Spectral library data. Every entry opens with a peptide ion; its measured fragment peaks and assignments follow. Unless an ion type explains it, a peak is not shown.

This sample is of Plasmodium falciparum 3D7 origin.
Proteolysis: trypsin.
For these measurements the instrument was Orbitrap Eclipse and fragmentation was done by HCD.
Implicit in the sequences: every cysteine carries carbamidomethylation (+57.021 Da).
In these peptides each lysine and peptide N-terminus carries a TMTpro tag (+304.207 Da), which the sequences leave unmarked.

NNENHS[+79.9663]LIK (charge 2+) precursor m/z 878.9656
110.071 ... 11% [imm(H)]
305.214 ... 37% [whole tag]
391.262 ... 6% [a_1+]
419.258 ... 29% [b_1+]
451.320 ... 100% [y_1+]
491.737 ... 7% [b_6-H3PO4++]
533.300 ... 25% [b_2+]
564.404 ... 28% [y_2+]
634.349 ... 15% [a_3+]
662.343 ... 27% [b_3+]
677.488 ... 24% [y_3+]
746.509 ... 33% [y_4-H3PO4+]
748.391 ... 9% [a_4+]
776.386 ... 47% [b_4+]
829.977 ... 55% [precursor-H3PO4++]
883.568 ... 27% [y_5-H3PO4+]
885.450 ... 18% [a_5+]
895.433 ... 7% [b_5-H2O+]
896.420 ... 7% [b_5-NH3+]
913.443 ... 32% [b_5+]
982.466 ... 37% [b_6-H3PO4+]
997.610 ... 6% [y_6-H3PO4+]
1095.551 ... 28% [b_7-H3PO4+]
1208.634 ... 19% [b_8-H3PO4+]
Conf.: 99%

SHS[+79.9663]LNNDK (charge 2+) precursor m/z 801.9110
110.071 ... 9% [imm(H)]
305.215 ... 35% [whole tag]
364.252 ... 8% [a_1+]
392.247 ... 36% [b_1+]
451.321 ... 48% [y_1+]
501.311 ... 14% [a_2+]
511.296 ... 7% [b_2-H2O+]
529.306 ... 22% [b_2+]
557.302 ... 5% [y_7-H3PO4++]
566.348 ... 13% [y_2+]
598.328 ... 29% [b_3-H3PO4+]
680.391 ... 13% [y_3+]
711.412 ... 15% [b_4-H3PO4+]
752.923 ... 100% [precursor-H3PO4++]
777.408 ... 4% [y_4-NH3+]
794.434 ... 20% [y_4+]
825.455 ... 12% [b_5-H3PO4+]
907.518 ... 13% [y_5+]
939.499 ... 8% [b_6-H3PO4+]
976.539 ... 20% [y_6-H3PO4+]
1054.524 ... 34% [b_7-H3PO4+]
1113.599 ... 17% [y_7-H3PO4+]
Conf.: 99%

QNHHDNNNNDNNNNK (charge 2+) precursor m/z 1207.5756
110.071 ... 24% [imm(H)]
252.109 ... 18% [int NH]
253.093 ... 16% [int HD]
275.125 ... 14% [int HH]
305.215 ... 87% [whole tag]
389.168 ... 8% [int NHH]
405.279 ... 28% [a_1+]
433.274 ... 75% [b_1+]
451.320 ... 73% [y_1+]
504.196 ... 8% [int NHHD]
519.322 ... 26% [a_2+]
547.317 ... 91% [b_2+]
565.364 ... 48% [y_2+]
656.381 ... 78% [a_3+]
662.382 ... 8% [y_3-NH3+]
679.407 ... 35% [y_3+]
684.376 ... 100% [b_3+]
776.421 ... 16% [y_4-NH3+]
793.444 ... 60% [y_4+]
804.416 ... 9% [b_4-NH3+]
821.436 ... 44% [b_4+]
890.465 ... 17% [y_5-NH3+]
907.492 ... 27% [y_5+]
919.440 ... 12% [b_5-NH3+]
936.462 ... 61% [b_5+]
1022.520 ... 11% [y_6+]
1050.506 ... 19% [b_6+]
1119.535 ... 9% [y_7-NH3+]
1136.559 ... 8% [y_7+]
1147.526 ... 8% [b_7-NH3+]
1148.527 ... 10% [b_7-NH3+ M+1]
1164.548 ... 11% [b_7+]
1233.583 ... 8% [y_8-NH3+]
1234.581 ... 8% [y_8-NH3+ M+1]
1278.592 ... 14% [b_8+]
1461.678 ... 7% [y_10-NH3+]
1478.691 ... 8% [y_10+]
1479.696 ... 10% [y_10+ M+1]
1490.640 ... 12% [b_10-NH3+]
1507.654 ... 10% [b_10+]
Conf.: 99%

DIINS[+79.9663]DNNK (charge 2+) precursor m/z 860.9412
305.214 ... 32% [whole tag]
420.241 ... 100% [b_1+]
451.320 ... 32% [y_1+]
505.331 ... 14% [a_2+]
533.325 ... 51% [b_2+]
565.363 ... 18% [y_2+]
618.414 ... 7% [a_3+]
646.409 ... 32% [b_3+]
662.378 ... 4% [y_3-NH3+]
679.406 ... 29% [y_3+]
760.452 ... 23% [b_4+]
794.431 ... 11% [y_4+]
811.953 ... 45% [precursor-H3PO4++]
829.473 ... 7% [b_5-H3PO4+]
863.453 ... 16% [y_5-H3PO4+]
944.500 ... 13% [b_6-H3PO4+]
977.496 ... 23% [y_6-H3PO4+]
1058.541 ... 5% [b_7-H3PO4+]
1090.579 ... 10% [y_7-H3PO4+]
1172.582 ... 6% [b_8-H3PO4+]
1203.660 ... 7% [y_8-H3PO4+]
Conf.: 99%

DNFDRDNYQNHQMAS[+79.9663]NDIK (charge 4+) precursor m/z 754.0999
110.071 ... 69% [imm(H)]
136.076 ... 10% [imm(Y)]
305.215 ... 34% [whole tag]
420.242 ... 20% [b_1+]
451.321 ... 100% [y_1+]
534.259 ... 10% [b_6++]
564.405 ... 33% [y_2+]
575.265 ... 25% [b_11+++]
591.280 ... 12% [b_7++]
617.950 ... 36% [b_12+++]
672.813 ... 11% [b_8++]
673.314 ... 11% [b_8++ M+1]
736.841 ... 34% [b_9++]
793.862 ... 85% [b_10++]
796.381 ... 13% [b_4+]
853.882 ... 18% [b_11-NH3++]
862.391 ... 32% [b_11++]
862.495 ... 14% [y_5-H3PO4+]
933.533 ... 18% [y_6-H3PO4+]
1064.573 ... 11% [y_7-H3PO4+]
Conf.: 99%